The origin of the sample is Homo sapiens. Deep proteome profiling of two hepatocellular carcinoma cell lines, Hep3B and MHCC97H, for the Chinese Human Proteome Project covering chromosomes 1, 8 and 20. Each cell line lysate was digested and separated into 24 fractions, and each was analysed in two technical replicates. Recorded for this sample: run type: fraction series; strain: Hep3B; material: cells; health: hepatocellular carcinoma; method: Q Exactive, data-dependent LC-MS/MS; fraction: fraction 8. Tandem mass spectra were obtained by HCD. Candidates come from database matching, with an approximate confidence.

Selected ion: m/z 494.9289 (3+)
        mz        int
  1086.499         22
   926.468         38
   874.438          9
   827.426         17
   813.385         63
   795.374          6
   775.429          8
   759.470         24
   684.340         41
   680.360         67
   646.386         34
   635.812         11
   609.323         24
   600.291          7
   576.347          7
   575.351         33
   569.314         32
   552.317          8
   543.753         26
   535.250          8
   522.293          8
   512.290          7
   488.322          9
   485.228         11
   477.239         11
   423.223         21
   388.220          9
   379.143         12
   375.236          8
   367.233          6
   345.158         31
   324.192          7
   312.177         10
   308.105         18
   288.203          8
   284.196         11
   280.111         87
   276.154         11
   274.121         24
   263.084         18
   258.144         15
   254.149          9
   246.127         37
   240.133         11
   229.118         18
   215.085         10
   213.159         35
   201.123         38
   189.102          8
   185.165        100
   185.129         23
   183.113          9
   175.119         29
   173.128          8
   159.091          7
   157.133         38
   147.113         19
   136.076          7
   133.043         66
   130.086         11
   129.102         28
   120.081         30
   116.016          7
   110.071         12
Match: VIALC(+57.02)IEDGSIHR
Certainty: very strong, 99%
Modified residues: carbamidomethylation on C5
Molecular formula: C63H107N19O20S
Monoisotopic mass: 1481.7660 Da
Precursor error: -0.8 ppm
Share of listed intensity explained: 42%
Bond coverage: 10 of 12
Observed mass: 1481.765 Da
Order not fixed by the main ion series: V1-I2, S10-I11
What each peak is: a2 at 185.165, imm(C(cam)) at 133.043, y7 at 813.385, y6 at 684.340, y8 at 926.468, b2 at 213.159, y5 at 569.314, internal-ALC(+57.02) at 345.158, y1 at 175.119, y9++ at 543.753, y9 at 1086.499, internal-GSI at 258.144, imm(H) at 110.071, y5-H2O++ at 276.154, y11++ at 635.812, internal-GSI-H2O at 240.133, b3 at 284.196, y2 at 312.177, y4 at 512.290, y10++ at 600.291, y7-H2O at 795.374